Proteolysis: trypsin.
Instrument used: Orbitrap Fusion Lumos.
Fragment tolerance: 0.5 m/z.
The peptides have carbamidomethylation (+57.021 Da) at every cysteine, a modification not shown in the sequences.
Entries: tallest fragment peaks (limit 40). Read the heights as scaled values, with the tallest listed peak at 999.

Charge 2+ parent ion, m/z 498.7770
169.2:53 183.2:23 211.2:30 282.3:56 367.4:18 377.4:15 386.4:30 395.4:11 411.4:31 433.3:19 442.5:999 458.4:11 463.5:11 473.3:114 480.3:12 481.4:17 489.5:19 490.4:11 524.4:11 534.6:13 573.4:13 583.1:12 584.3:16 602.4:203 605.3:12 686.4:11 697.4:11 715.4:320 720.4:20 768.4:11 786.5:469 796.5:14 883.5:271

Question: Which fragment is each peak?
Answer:
- 442.5: y9^2+
- 786.5: y8
- 715.4: y7
- 883.5: y9
- 602.4: y6
- 473.3: y5
- 282.3: b3
- 386.4: y4
- 211.2: b2
- 183.2: a2
- 524.4: b5

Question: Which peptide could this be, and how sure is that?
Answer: IPALESGGPR (almost certain)

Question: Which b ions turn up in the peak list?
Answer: b2, b3 and b5.

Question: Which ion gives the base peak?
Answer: Ion: y9^2+. m/z: 442.5. Corresponds to the last 9 residues (PALESGGPR), charge 2+.

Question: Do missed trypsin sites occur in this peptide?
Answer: Zero.